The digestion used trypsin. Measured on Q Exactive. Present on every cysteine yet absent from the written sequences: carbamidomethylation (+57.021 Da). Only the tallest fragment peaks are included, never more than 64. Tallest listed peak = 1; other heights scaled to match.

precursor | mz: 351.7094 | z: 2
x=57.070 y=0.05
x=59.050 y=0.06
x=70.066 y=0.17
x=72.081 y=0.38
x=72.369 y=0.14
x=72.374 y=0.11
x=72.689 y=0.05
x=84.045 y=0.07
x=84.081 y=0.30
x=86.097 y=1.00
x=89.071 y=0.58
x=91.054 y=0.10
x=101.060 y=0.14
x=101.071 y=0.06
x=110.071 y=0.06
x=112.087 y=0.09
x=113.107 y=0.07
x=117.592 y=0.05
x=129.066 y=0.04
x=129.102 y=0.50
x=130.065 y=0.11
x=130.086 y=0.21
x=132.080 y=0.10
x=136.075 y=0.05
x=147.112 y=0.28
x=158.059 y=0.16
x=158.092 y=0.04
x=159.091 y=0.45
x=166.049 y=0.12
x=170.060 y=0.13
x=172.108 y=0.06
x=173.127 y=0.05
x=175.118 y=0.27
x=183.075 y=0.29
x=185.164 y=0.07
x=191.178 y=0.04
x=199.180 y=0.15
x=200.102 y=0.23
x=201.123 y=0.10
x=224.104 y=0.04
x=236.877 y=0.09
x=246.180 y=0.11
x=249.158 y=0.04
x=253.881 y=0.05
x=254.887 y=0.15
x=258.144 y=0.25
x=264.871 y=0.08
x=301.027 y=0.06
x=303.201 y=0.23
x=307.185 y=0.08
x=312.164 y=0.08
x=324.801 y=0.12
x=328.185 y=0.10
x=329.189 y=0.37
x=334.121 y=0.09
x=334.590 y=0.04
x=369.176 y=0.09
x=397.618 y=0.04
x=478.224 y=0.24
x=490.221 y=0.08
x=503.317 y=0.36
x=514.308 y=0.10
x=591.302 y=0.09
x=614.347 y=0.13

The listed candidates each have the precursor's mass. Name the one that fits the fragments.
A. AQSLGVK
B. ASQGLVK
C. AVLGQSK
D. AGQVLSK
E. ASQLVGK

AQSLGVK, choice A.

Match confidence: 98%
What each peak is: 72.08 = immonium V, 84.05 = immonium Q-NH3, 84.08 = immonium K-NH3, 86.10 = immonium L/I, 101.07 = immonium Q, 129.10 = y(1)-H2O, 130.09 = y(1)-NH3, 147.11 = y(1), 172.11 = a(2), 183.08 = b(2)-NH3, 200.10 = b(2), 246.18 = y(2), 258.14 = internal-SLG, 303.20 = y(3), 307.19 = y(6)-H2O 2+, 503.32 = y(5), 614.35 = y(6)-NH3